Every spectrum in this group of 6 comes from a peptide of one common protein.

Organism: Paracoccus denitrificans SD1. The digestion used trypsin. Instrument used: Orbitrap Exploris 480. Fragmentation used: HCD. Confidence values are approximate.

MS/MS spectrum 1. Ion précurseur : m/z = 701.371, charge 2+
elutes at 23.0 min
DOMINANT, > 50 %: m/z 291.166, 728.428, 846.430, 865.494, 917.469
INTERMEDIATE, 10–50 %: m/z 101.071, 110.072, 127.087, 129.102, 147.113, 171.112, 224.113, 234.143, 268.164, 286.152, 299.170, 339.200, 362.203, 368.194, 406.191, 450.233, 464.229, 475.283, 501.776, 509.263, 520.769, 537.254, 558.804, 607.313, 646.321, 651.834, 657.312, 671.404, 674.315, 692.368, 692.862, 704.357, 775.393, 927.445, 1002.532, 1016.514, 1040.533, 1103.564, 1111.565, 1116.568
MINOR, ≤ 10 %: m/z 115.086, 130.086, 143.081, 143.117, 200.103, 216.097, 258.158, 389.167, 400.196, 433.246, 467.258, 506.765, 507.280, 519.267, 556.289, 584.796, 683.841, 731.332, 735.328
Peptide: VWNHHGPVLAGSK
Match probability: 0.99
Alternatives: n/a
Peak labels: y1 at 147.11 | y2 at 234.14 | y3 at 291.17 | y4 at 362.20 | y5 at 475.28 | y7 at 671.40 | y8 at 728.43 | y9 at 865.49 | y9++ at 433.25 | y10 at 1002.53 | y10++ at 501.78 | y11 at 1116.57 | y11++ at 558.80 | y12++ at 651.83 | b2 at 286.15 | b3 at 400.20 | b4 at 537.25 | b5 at 674.32 | b6 at 731.33 | b8 at 927.45 | b8++ at 464.23 | b9 at 1040.53 | b9++ at 520.77 | b10 at 1111.57 | b10++ at 556.29 | b11++ at 584.80 | y1-H2O at 129.10 | y1-NH3 at 130.09 | b7-NH3++ at 406.19 | a2 at 258.16 | a5 at 646.32 | p-H2O++ at 692.37 | p-NH3++ at 692.86 | int. AGS at 216.10 | int. NHH at 389.17 | immonium H at 110.07

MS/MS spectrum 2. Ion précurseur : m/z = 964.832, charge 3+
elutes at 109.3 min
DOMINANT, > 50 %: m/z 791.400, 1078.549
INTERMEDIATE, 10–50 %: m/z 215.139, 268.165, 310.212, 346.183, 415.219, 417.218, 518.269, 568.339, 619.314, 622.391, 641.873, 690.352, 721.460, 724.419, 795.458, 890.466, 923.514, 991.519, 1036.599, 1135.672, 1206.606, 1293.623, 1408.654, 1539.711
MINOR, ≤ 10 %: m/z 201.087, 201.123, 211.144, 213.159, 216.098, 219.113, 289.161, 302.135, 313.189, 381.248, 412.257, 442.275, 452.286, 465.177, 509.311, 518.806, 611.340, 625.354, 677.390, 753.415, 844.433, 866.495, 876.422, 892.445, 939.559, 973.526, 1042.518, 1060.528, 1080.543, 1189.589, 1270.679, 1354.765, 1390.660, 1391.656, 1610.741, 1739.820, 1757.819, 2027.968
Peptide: ITAEPIVAAGLVFAMDSQSTVTATTAGGGR
Match probability: 0.99
Alternatives: n/a
Peak labels: y3 at 289.16 | y4 at 346.18 | y5 at 417.22 | y6 at 518.27 | y7 at 619.31 | y8 at 690.35 | y9 at 791.40 | y10 at 890.47 | y11 at 991.52 | y12 at 1078.55 | y13 at 1206.61 | y14 at 1293.62 | y15 at 1408.65 | y16 at 1539.71 | y17 at 1610.74 | y18 at 1757.82 | b2 at 215.14 | b4 at 415.22 | b6 at 625.35 | b7 at 724.42 | b8 at 795.46 | b9 at 866.50 | b10 at 923.51 | b11 at 1036.60 | b12 at 1135.67 | y12-H2O at 1060.53 | y13-NH3 at 1189.59 | y15-H2O at 1390.66 | y15-NH3 at 1391.66 | y18-H2O at 1739.82 | b3-H2O at 268.17 | int. AE at 201.09 | int. TV at 201.12 | int. PI at 211.14 | int. IV at 213.16 | int. SQ at 216.10 | int. FA at 219.11 | int. TAE at 302.14 | int. PIV at 310.21 | int. AAGL at 313.19 | int. PIVA at 381.25 | int. PIVAA at 452.29 | int. FAMD at 465.18 | int. PIVAAG at 509.31

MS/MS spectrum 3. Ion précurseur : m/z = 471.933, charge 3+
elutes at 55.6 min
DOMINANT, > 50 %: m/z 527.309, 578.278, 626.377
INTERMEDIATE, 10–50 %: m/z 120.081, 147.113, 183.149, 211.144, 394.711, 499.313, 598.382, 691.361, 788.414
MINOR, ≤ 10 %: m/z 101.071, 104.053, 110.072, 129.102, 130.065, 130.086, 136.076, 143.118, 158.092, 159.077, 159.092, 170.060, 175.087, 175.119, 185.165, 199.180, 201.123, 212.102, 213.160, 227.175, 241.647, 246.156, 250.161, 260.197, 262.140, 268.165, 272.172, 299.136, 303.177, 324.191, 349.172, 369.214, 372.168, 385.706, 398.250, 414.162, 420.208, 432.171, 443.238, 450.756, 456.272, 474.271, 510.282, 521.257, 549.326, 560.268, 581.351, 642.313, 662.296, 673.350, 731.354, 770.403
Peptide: RLWAVPIGTASDK
Match probability: 0.99
Alternatives: n/a
Peak labels: y1 at 147.11 | y2 at 262.14 | y3 at 349.17 | y3++ at 175.09 | y4 at 420.21 | y5 at 521.26 | y6 at 578.28 | y7 at 691.36 | y8 at 788.41 | y8++ at 394.71 | b3 at 456.27 | b4 at 527.31 | b5 at 626.38 | y1-H2O at 129.10 | y1-NH3 at 130.09 | y6-H2O at 560.27 | y7-H2O at 673.35 | y8-H2O at 770.40 | y8-H2O++ at 385.71 | b4-NH3 at 510.28 | a4 at 499.31 | a5 at 598.38 | int. GT at 159.08 | int. PI-CO at 183.15 | int. PI at 211.14 | int. AVP at 268.17 | int. PIGT at 369.21 | immonium W at 159.09

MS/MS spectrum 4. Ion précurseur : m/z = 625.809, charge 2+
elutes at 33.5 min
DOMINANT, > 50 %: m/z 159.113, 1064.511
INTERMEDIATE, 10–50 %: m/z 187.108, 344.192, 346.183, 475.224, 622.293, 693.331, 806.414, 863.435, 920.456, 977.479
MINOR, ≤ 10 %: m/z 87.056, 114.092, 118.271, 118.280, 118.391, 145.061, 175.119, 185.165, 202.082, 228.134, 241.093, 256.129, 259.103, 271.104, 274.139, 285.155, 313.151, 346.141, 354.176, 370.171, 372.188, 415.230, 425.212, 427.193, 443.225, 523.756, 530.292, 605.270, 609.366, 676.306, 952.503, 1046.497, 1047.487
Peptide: SVSGGGLAFEGNR
Match probability: 0.99
Alternatives: n/a
Peak labels: y1 at 175.12 | y3 at 346.18 | y4 at 475.22 | y5 at 622.29 | y6 at 693.33 | y7 at 806.41 | y8 at 863.44 | y9 at 920.46 | y10 at 977.48 | y11 at 1064.51 | b2 at 187.11 | b3 at 274.14 | y5-NH3 at 605.27 | y6-NH3 at 676.31 | y11-H2O at 1046.50 | y11-NH3 at 1047.49 | y11-H2O++ at 523.76 | b3-H2O at 256.13 | b4-H2O at 313.15 | b5-H2O at 370.17 | b6-H2O at 427.19 | a2 at 159.11 | int. SG at 145.06 | int. SGG at 202.08 | int. GGL at 228.13 | int. SGGG at 259.10 | int. GGGL at 285.16 | immonium N at 87.06

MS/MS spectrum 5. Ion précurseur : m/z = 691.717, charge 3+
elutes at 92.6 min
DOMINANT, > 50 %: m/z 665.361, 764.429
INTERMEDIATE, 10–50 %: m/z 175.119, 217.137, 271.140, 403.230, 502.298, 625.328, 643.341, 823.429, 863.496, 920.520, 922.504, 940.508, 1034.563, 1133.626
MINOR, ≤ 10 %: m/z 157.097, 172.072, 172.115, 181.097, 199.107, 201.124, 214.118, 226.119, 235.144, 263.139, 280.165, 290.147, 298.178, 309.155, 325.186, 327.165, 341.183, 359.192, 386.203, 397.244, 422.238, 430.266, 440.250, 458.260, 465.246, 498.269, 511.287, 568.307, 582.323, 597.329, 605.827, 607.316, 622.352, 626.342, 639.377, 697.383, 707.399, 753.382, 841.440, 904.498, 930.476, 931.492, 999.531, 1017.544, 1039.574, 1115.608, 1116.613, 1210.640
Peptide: VGSTIGGAPTVVNGVVYVLDR
Match probability: 0.99
Alternatives: n/a
Peak labels: y1 at 175.12 | y2 at 290.15 | y3 at 403.23 | y4 at 502.30 | y5 at 665.36 | y6 at 764.43 | y7 at 863.50 | y8 at 920.52 | y9 at 1034.56 | y10 at 1133.63 | b2 at 157.10 | b5 at 458.26 | b8 at 643.34 | b10 at 841.44 | b11 at 940.51 | b12 at 1039.57 | b14 at 1210.64 | y3-NH3 at 386.20 | y9-NH3 at 1017.54 | y10-NH3 at 1116.61 | b3-H2O at 226.12 | b4-H2O at 327.17 | b5-H2O at 440.25 | b8-H2O at 625.33 | b10-H2O at 823.43 | b11-H2O at 922.50 | a5 at 430.27 | int. NG at 172.07 | int. PT-H2O at 181.10 | int. PT at 199.11 | int. TV at 201.12 | int. VN at 214.12 | int. VY-CO at 235.14 | int. VY at 263.14 | int. VNG at 271.14 | int. PTV-H2O at 280.17 | int. PTV at 298.18 | int. GSTI at 359.19 | int. PTVV at 397.24 | int. PTVVN at 511.29 | int. PTVVNG at 568.31

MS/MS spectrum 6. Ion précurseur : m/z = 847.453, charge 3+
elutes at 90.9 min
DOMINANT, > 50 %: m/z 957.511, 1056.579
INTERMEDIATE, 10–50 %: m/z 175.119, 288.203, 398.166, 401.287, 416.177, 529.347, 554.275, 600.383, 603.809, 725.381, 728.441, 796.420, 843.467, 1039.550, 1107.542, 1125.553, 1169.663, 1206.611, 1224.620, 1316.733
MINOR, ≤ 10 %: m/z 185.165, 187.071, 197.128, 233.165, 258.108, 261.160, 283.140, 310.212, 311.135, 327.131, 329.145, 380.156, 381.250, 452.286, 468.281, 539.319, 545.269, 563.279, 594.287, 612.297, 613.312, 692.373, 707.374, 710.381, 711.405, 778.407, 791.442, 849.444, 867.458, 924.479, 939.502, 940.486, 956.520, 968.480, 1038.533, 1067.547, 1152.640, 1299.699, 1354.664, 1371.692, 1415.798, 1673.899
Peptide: EGAASPVLAAGNSVFLVNDQAQLIR
Match probability: 0.99
Alternatives: n/a
Peak labels: y1 at 175.12 | y2 at 288.20 | y3 at 401.29 | y4 at 529.35 | y5 at 600.38 | y6 at 728.44 | y7 at 843.47 | y8 at 957.51 | y9 at 1056.58 | y10 at 1169.66 | y11 at 1316.73 | y12 at 1415.80 | y15 at 1673.90 | b2 at 187.07 | b3 at 258.11 | b4 at 329.15 | b5 at 416.18 | b7 at 612.30 | b8 at 725.38 | b9 at 796.42 | b10 at 867.46 | b11 at 924.48 | b13 at 1125.55 | b14 at 1224.62 | b15 at 1371.69 | y8-H2O at 939.50 | y8-NH3 at 940.49 | y9-NH3 at 1039.55 | y10-NH3 at 1152.64 | y11-NH3 at 1299.70 | y18-NH3++ at 956.52 | b4-H2O at 311.14 | b5-H2O at 398.17 | b7-H2O at 594.29 | b8-H2O at 707.37 | b9-H2O at 778.41 | b10-H2O at 849.44 | b13-H2O at 1107.54 | b14-H2O at 1206.61 | b15-NH3 at 1354.66 | int. PV at 197.13 | int. FL-CO at 233.17 | int. FL at 261.16 | int. PVL at 310.21 | int. PVLA at 381.25 | int. PVLAA at 452.29

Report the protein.
Pyrrolo-quinoline quinone (Pden_2426, A1B4R9).

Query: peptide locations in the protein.
RLWAVPIGTASDK (88-100), ITAEPIVAAGLVFAMDSQSTVTATTAGGGR (104-133), SVSGGGLAFEGNR (148-160), VGSTIGGAPTVVNGVVYVLDR (186-206), EGAASPVLAAGNSVFLVNDQAQLIR (322-346), VWNHHGPVLAGSK (374-386).

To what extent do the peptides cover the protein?
The peptides cover 115 of the 440 residues, i.e. 26%.